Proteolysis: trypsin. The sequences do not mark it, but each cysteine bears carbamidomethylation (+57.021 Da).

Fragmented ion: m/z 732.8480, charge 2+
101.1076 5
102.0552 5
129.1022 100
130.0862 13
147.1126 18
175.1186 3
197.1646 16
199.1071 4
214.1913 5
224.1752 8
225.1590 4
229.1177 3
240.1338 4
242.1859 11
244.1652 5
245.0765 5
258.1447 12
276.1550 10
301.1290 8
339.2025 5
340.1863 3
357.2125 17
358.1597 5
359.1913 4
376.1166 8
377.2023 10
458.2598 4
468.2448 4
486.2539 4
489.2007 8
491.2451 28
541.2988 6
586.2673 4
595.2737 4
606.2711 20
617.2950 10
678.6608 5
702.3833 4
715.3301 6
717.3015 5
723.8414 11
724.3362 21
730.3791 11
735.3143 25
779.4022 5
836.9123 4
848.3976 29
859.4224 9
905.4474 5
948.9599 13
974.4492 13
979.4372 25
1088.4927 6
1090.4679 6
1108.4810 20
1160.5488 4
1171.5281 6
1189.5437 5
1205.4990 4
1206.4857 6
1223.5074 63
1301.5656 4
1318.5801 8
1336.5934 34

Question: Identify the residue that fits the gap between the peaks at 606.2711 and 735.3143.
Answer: The interval measures 129.0432 and matches glutamate (E), residue mass 129.0426.

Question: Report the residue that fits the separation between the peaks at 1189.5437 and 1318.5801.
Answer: The difference is 129.0364, which corresponds to glutamate (E), residue mass 129.0426.

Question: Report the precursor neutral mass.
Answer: Evaluating 2 × (m/z − 1.00728) gives 1463.681 Da.

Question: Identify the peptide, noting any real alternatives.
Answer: KLDEMLEDNTEK [high, 99%]

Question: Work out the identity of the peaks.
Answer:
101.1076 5 a1
102.0552 5 Imm-E
129.1022 100 y1-18
130.0862 13 y1-17
147.1126 18 y1
175.1186 3 n/a
197.1646 16 n/a
199.1071 4 n/a
214.1913 5 a2
224.1752 8 b2-18
225.1590 4 b2-17
229.1177 3 LD internal
240.1338 4 n/a
242.1859 11 b2
244.1652 5 n/a
245.0765 5 DE internal
258.1447 12 y2-18
276.1550 10 y2
301.1290 8 n/a
339.2025 5 b3-18
340.1863 3 b3-17
357.2125 17 b3
358.1597 5 LDE internal
359.1913 4 y3-18
376.1166 8 DEM internal
377.2023 10 y3
458.2598 4 a4
468.2448 4 b4-18
486.2539 4 b4
489.2007 8 LDEM internal
491.2451 28 y4
541.2988 6 n/a
586.2673 4 b10-18^2
595.2737 4 b10^2
606.2711 20 y5
617.2950 10 b5
678.6608 5 n/a
702.3833 4 a6
715.3301 6 n/a
717.3015 5 y6-18
723.8414 11 parent-18^2
724.3362 21 parent-17^2
730.3791 11 b6
735.3143 25 y6
779.4022 5 n/a
836.9123 4 n/a
848.3976 29 y7
859.4224 9 b7
905.4474 5 n/a
948.9599 13 n/a
974.4492 13 b8
979.4372 25 y8
1088.4927 6 b9
1090.4679 6 y9-18
1108.4810 20 y9
1160.5488 4 n/a
1171.5281 6 b10-18
1189.5437 5 b10
1205.4990 4 y10-18
1206.4857 6 y10-17
1223.5074 63 y10
1301.5656 4 b11-17
1318.5801 8 b11
1336.5934 34 y11

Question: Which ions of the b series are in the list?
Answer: b2, b3, b4, b5, b6, b7, b8, b9, b10 and b11.

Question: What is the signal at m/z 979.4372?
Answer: The peak at m/z 979.4372 belongs to y8, i.e. the last 8 residues (MLEDNTEK), charge 1+.

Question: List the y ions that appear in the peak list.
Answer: y1, y2, y3, y4, y5, y6, y7, y8, y9, y10 and y11.